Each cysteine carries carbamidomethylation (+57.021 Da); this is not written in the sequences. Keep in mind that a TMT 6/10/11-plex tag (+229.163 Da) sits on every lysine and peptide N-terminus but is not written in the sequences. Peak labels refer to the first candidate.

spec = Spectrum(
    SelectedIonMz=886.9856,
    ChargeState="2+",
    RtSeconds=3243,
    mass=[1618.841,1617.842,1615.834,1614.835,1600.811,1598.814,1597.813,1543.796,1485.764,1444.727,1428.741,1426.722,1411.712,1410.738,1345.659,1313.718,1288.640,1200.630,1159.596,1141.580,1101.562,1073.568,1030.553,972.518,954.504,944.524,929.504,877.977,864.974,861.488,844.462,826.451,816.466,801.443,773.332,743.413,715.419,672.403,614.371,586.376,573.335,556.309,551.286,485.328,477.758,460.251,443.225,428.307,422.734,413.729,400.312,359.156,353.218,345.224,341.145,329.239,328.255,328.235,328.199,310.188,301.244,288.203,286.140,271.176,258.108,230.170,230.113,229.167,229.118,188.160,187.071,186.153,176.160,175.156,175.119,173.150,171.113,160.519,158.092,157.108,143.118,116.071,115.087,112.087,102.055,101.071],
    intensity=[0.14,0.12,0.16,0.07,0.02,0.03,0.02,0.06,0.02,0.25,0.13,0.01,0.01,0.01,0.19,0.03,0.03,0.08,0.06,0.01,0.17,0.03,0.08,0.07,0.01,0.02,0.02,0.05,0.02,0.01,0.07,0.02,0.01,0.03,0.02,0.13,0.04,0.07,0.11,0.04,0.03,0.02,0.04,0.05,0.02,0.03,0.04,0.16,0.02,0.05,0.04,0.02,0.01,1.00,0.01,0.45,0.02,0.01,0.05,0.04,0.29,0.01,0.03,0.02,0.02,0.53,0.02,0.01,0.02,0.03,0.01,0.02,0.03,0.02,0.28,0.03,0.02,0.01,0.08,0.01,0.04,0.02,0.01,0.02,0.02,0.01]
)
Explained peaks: {"175.119": "y1", "288.203": "y2", "345.224": "y3", "460.251": "y4", "573.335": "y5", "672.403": "y6", "801.443": "y7", "929.504": "y8", "1030.553": "y9", "1159.596": "y10", "1288.640": "y11", "1345.659": "y12", "1444.727": "y13", "329.239": "b1", "428.307": "b2", "485.328": "b3", "614.371": "b4", "743.413": "b5", "844.462": "b6", "972.518": "b7", "1101.562": "b8", "1200.630": "b9", "1313.718": "b10", "1428.741": "b11", "1485.764": "b12", "157.108": "y1-H2O", "158.092": "y1-NH3", "271.176": "y2-NH3", "328.199": "y3-NH3", "443.225": "y4-NH3", "556.309": "y5-NH3", "1141.580": "y10-H2O", "1426.722": "y13-H2O", "826.451": "b6-H2O", "954.504": "b7-H2O", "1410.738": "b11-H2O", "1411.712": "b11-NH3", "301.244": "a1", "400.312": "a2", "586.376": "a4", "715.419": "a5", "816.466": "a6", "944.524": "a7", "1073.568": "a8", "877.977": "precursor-H2O^2", "143.118": "int GL-CO", "171.113": "int GL", "187.071": "int GE", "229.118": "int EV", "230.113": "int TQ", "258.108": "int QE", "286.140": "int VGE", "341.145": "int ETQ-H2O", "359.156": "int ETQ", "101.071": "imm. Q", "102.055": "imm. E", "112.087": "imm. R-NH3", "230.170": "cleaved tag"}
Peptide: VVGEETQEVLDGLR
Posterior probability: 99%
Alternatives: nothing close
Modifications: only the fixed ones
Chemical formula: C73[13C]4H130N19[15N]O27
Mass error: +2.7 ppm
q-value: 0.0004
Stretches of unproven order: none

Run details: Organism: Rattus norvegicus. The peptides come from proteins digested with trypsin. The mass spectrometer used was Q Exactive, with HCD as the fragmentation method.